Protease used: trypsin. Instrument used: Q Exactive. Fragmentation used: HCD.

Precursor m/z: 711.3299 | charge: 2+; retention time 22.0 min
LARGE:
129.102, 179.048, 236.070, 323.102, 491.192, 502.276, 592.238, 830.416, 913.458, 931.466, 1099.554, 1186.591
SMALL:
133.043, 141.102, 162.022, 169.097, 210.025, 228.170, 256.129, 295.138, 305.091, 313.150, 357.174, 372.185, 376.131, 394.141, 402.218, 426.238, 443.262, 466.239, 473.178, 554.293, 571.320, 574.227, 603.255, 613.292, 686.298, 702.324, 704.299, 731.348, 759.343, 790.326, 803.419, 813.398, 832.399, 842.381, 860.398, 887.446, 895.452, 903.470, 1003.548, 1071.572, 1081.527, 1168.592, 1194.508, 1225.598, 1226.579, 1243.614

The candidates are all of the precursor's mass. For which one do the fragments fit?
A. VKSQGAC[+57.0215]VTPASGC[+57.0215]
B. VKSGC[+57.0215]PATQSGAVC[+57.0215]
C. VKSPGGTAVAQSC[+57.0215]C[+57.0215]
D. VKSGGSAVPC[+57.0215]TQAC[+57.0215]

Choice A (VKSQGAC[+57.0215]VTPASGC[+57.0215]). Matched b and y ions by option: 16 for A, 4 for B, 4 for C and 4 for D.

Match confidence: high
Not ruled out: KVSQGAC[+57.0215]VTPASGC[+57.0215] (very low)
Explained peaks (best match):
* 179.048 = y(1)
* 236.070 = y(2)
* 323.102 = y(3)
* 394.141 = y(4)
* 491.192 = y(5)
* 592.238 = y(6)
* 228.170 = b(2)
* 443.262 = b(4)
* 571.320 = b(6)
* 731.348 = b(7)
* 830.416 = b(8)
* 931.466 = b(9)
* 466.239 = b(9)²⁺
* 1099.554 = b(11)
* 1186.591 = b(12)
* 1243.614 = b(13)
* 305.091 = y(3)-H2O
* 376.131 = y(4)-H2O
* 473.178 = y(5)-H2O
* 574.227 = y(6)-H2O
* 426.238 = b(4)-NH3
* 554.293 = b(6)-NH3
* 357.174 = b(7)-H2O²⁺
* 813.398 = b(8)-NH3
* 913.458 = b(9)-H2O
* 1168.592 = b(12)-H2O
* 1225.598 = b(13)-H2O
* 1226.579 = b(13)-NH3
* 903.470 = a(9)
* 702.324 = precursor-H2O²⁺
* 141.102 = int PA-CO
* 169.097 = int PA
* 256.129 = int PAS
* 313.150 = int PASG
* 133.043 = imm(C(cam))